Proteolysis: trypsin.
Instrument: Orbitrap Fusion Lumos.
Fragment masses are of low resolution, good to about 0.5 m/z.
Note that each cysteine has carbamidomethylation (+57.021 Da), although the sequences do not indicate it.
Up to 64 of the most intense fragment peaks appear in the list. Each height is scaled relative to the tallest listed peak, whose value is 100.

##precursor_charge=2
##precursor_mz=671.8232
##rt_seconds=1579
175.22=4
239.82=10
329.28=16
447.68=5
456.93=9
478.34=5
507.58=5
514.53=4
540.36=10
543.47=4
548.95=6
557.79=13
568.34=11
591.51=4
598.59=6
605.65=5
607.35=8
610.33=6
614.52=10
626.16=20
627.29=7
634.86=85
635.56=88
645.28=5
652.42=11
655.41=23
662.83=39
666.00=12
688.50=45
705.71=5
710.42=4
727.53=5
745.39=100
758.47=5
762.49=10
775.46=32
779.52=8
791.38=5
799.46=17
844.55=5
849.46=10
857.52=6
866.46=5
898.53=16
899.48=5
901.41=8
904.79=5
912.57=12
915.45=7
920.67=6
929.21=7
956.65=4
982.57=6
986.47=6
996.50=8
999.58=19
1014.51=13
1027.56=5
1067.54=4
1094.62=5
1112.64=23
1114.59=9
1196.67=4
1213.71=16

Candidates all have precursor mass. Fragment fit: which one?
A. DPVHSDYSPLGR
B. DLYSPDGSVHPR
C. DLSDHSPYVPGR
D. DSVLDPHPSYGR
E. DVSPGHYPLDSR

Option C, DLSDHSPYVPGR.

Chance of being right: 99%
Annotated peaks:
175.22: y1
329.28: y3
456.93: y8^2
514.53: y9^2
540.36: a5
557.79: y10^2
568.34: b5
591.51: y5
614.52: y11^2
655.41: b6
662.83: precursor-H2O^2
688.50: y6
758.47: y7-NH3
775.46: y7
912.57: y8
915.45: b8
996.50: b9-H2O
1014.51: b9
1027.56: y9
1114.59: y10